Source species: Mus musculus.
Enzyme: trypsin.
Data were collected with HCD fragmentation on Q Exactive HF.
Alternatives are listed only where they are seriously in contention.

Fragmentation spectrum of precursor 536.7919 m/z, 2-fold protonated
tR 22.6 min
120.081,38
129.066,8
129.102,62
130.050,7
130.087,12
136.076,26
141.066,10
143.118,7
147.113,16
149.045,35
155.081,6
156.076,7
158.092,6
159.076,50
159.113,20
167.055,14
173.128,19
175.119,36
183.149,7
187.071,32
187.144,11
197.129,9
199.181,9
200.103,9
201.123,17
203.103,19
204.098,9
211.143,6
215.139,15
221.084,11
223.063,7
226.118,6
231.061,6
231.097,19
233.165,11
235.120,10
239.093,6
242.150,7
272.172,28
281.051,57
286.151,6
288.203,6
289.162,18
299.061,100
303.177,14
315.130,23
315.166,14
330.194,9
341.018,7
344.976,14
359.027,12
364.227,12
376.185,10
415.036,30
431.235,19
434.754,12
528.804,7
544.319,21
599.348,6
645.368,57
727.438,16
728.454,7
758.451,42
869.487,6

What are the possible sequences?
{"DAQLTLQQR": "firm"}

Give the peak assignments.
645.368 -> y5 | 159.076 -> a2 | 758.451 -> y6 | 175.119 -> y1 | 187.071 -> b2 | 315.130 -> b3 | 544.319 -> y4 | 431.235 -> y3 | 303.177 -> y2 | 434.754 -> y7-H2O^2+ | 158.092 -> y1-NH3 | 869.487 -> y7-NH3 | 286.151 -> y2-NH3